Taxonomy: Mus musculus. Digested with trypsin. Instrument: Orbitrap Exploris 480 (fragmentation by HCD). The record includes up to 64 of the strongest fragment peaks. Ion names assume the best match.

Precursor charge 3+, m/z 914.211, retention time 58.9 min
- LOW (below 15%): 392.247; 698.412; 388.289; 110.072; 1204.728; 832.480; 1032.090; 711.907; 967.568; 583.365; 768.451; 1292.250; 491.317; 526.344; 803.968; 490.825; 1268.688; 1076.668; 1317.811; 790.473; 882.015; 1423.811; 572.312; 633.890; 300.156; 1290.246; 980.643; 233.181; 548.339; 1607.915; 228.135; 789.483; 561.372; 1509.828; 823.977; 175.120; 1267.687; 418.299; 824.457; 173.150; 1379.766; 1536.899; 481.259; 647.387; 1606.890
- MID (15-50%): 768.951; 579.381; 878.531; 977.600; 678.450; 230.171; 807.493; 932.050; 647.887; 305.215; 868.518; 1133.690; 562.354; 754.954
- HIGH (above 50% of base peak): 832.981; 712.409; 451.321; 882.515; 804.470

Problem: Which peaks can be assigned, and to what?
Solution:
451.321	y1 +K(+304.21)
579.381	y2 +Q
678.450	y3 +V
807.493	y4 +E
878.531	y5 +A
977.600	y6 +V
1076.668	y7 +V
1133.690	y8 +G
1204.728	y9 +A
1317.811	y10 +L
392.247	b1 +(+304.21)-S
491.317	b2 +V
548.339	b3 +G
980.643	b4 +K(+304.21)
490.825	b4 2+
526.344	b5 2+ +A
583.365	b6 2+ +N
647.887	b7 2+ +E
1423.811	b8 +E
712.409	b8 2+
1536.899	b9 +L
768.951	b9 2+
804.470	b10 2+ +A
832.981	b11 2+ +G
882.515	b12 2+ +V
932.050	b13 2+ +V
967.568	b14 2+ +A
1032.090	b15 2+ +E
561.372	y2-H2O
562.354	y2-NH3
789.483	y4-H2O
790.473	y4-NH3
823.977	b11-H2O 2+
228.135	internal VQ
300.156	internal VAE
305.215	intact tag

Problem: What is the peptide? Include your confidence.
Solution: (+304.21)-SVGK(+304.21)ANEELAGVVAEVQK(+304.21) [99%]

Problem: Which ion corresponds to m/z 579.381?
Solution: m/z 579.381 corresponds to y2, i.e. the last 2 residues (QK), charge 1+.

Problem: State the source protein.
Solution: Arginase-1 (Arg1, Q61176), residues 72 to 89.